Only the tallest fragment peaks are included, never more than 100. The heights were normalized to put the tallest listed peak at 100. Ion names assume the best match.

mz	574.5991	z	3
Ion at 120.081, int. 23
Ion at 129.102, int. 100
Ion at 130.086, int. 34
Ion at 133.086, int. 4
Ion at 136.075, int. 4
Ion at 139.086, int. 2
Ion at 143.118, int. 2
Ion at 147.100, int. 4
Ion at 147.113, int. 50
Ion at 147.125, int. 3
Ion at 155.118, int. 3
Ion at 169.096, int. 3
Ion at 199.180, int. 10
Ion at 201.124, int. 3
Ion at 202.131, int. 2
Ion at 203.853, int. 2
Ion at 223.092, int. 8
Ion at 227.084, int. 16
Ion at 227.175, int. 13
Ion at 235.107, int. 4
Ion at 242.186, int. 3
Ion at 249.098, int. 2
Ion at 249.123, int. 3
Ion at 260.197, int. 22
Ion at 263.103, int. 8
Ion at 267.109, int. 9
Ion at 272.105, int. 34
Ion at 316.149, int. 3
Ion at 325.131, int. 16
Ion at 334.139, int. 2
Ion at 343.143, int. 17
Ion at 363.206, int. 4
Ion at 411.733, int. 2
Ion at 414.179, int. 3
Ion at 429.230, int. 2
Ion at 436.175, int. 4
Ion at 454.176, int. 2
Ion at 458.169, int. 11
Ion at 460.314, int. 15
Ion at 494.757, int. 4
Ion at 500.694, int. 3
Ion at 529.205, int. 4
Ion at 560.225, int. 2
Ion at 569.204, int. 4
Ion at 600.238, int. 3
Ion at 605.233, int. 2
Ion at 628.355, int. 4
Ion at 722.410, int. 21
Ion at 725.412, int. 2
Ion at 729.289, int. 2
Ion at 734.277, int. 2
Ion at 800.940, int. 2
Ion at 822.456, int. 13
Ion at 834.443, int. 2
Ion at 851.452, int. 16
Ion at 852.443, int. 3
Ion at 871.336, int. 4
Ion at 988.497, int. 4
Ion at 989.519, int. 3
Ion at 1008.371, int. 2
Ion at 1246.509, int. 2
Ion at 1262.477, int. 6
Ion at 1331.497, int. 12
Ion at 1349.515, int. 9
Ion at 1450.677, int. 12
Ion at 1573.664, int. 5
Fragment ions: 147.113 = y1 +K, 260.197 = y2 +L, 460.314 = y4 +SL, 722.410 = y6 +FD, 851.452 = y7 +E, 988.497 = y8 +H, 494.757 = y8 2+, 1450.677 = y12, 272.105 = b2 +C(+39.99)K, 343.143 = b3 +A, 458.169 = b4 +D, 605.233 = b5 +F, 734.277 = b6 +E, 871.336 = b7 +H, 436.175 = b7 2+, 500.694 = b8 2+ +E, 1262.477 = b10 +FD, 1349.515 = b11 +S, 129.102 = y1-H2O, 130.086 = y1-NH3, 242.186 = y2-H2O, 325.131 = b3-H2O, 1331.497 = b11-H2O, 199.180 = int LL-CO, 201.124 = int SL, 227.175 = int LL, 235.107 = int DF-CO, 249.098 = int EH-H2O, 263.103 = int DF, 267.109 = int EH, 316.149 = int DSL, 334.139 = int ADF, 414.179 = int FEH, 429.230 = int DSLL, 529.205 = int DFEH, 120.081 = immonium F
Rank 1: C(+39.99)KADFEHEFDSLLK (more likely than not)
Measured neutral mass: 1720.775 Da

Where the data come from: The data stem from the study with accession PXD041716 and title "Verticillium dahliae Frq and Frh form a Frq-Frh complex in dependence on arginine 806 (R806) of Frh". The sample comes from Verticillium dahliae JR2. Experimental condition: strain: JR2; material: mycelium; medium: simulated xylem medium; time: 2 days; extract: GFP pull-down eluate. Digestion protease: trypsin. Source instrument: Q Exactive HF. Fragment m/z values are singly charged equivalents where a charge could be assigned, and as recorded otherwise.